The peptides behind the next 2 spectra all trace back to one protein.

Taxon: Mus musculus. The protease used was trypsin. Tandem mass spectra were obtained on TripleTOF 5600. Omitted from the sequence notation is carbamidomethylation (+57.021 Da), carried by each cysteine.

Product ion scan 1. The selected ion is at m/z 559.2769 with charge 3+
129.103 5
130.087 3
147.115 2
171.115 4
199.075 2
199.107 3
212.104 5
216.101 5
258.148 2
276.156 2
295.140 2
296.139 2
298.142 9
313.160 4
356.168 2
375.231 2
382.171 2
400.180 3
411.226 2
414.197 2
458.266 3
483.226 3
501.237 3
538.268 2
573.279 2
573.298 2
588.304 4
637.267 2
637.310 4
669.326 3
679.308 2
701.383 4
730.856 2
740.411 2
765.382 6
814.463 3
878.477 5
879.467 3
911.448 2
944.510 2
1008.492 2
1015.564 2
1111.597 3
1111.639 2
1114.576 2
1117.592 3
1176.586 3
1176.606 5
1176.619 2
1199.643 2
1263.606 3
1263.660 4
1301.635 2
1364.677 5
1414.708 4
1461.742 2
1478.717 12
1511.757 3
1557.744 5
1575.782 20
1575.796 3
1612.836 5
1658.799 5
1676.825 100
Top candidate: TPNTSPAELKDM[Oxidation]VEK
Confidence: 0.99
Ions assigned:
129.103 5 y(1)-H2O
130.087 3 y(1)-NH3
147.115 2 y(1)
171.115 4 a(2)
199.075 2 unknown
199.107 3 b(2)
212.104 5 unknown
216.101 5 unknown
258.148 2 y(2)-H2O
276.156 2 y(2)
295.140 2 b(3)-H2O
296.139 2 unknown
298.142 9 unknown
313.160 4 unknown
356.168 2 unknown
375.231 2 y(3)
382.171 2 unknown
400.180 3 unknown
411.226 2 unknown
414.197 2 b(4)
458.266 3 y(4)-CH4SO
483.226 3 b(5)-H2O
501.237 3 b(5)
538.268 2 unknown
573.279 2 unknown
573.298 2 unknown
588.304 4 y(10)++
637.267 2 unknown
637.310 4 unknown
669.326 3 b(7)
679.308 2 unknown
701.383 4 y(6)-CH4SO
730.856 2 y(13)-NH3++
740.411 2 unknown
765.382 6 y(6)
814.463 3 unknown
878.477 5 y(7)
879.467 3 unknown
911.448 2 b(9)
944.510 2 unknown
1008.492 2 unknown
1015.564 2 unknown
1111.597 3 y(10)-CH4SO
1111.639 2 unknown
1114.576 2 unknown
1117.592 3 unknown
1176.586 3 unknown
1176.606 5 unknown
1176.619 2 unknown
1199.643 2 unknown
1263.606 3 unknown
1263.660 4 unknown
1301.635 2 unknown
1364.677 5 unknown
1414.708 4 unknown
1461.742 2 unknown
1478.717 12 unknown
1511.757 3 unknown
1557.744 5 y(14)-NH3
1575.782 20 unknown
1575.796 3 unknown
1612.836 5 unknown
1658.799 5 unknown
1676.825 100 unknown

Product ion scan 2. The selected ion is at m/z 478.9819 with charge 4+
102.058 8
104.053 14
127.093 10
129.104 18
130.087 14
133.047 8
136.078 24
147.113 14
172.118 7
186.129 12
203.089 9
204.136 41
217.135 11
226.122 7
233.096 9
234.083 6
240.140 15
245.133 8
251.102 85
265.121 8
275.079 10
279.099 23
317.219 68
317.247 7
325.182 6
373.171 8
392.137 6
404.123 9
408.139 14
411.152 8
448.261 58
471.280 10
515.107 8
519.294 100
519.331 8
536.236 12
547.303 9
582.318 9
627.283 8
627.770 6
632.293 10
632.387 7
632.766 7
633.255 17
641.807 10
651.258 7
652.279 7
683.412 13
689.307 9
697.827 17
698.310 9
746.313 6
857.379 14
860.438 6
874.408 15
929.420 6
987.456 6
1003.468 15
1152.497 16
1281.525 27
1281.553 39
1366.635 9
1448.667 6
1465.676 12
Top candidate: DYEKDKVCNELAMLGK
Confidence: 0.99
Ions assigned:
102.058 8 unknown
104.053 14 imm M
127.093 10 unknown
129.104 18 y(1)-H2O
130.087 14 y(1)-NH3
133.047 8 unknown
136.078 24 imm Y
147.113 14 y(1)
172.118 7 unknown
186.129 12 unknown
203.089 9 unknown
204.136 41 y(2)
217.135 11 unknown
226.122 7 unknown
233.096 9 unknown
234.083 6 unknown
240.140 15 unknown
245.133 8 ML internal
251.102 85 a(2)
265.121 8 unknown
275.079 10 unknown
279.099 23 b(2)
317.219 68 y(3)
317.247 7 unknown
325.182 6 unknown
373.171 8 EKD internal
392.137 6 unknown
404.123 9 CNE internal
408.139 14 b(3)
411.152 8 unknown
448.261 58 y(4)
471.280 10 unknown
515.107 8 unknown
519.294 100 y(5)
519.331 8 unknown
536.236 12 b(4)
547.303 9 unknown
582.318 9 unknown
627.283 8 unknown
627.770 6 unknown
632.293 10 unknown
632.387 7 y(6)
632.766 7 b(10)-NH3++
633.255 17 b(5)-H2O
641.807 10 unknown
651.258 7 b(5)
652.279 7 unknown
683.412 13 unknown
689.307 9 b(11)-NH3++
697.827 17 b(11)++
698.310 9 unknown
746.313 6 unknown
857.379 14 unknown
860.438 6 unknown
874.408 15 unknown
929.420 6 unknown
987.456 6 unknown
1003.468 15 unknown
1152.497 16 b(9)
1281.525 27 unknown
1281.553 39 b(10)
1366.635 9 unknown
1448.667 6 unknown
1465.676 12 b(12)

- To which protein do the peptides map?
  Vitamin D-binding protein (Gc, P21614).

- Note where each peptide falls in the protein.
  DYEKDKVCNELAMLGK (22-37), TPNTSPAELKDMVEK (430-444).

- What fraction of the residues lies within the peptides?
  They cover 31 of 476 residues (7%).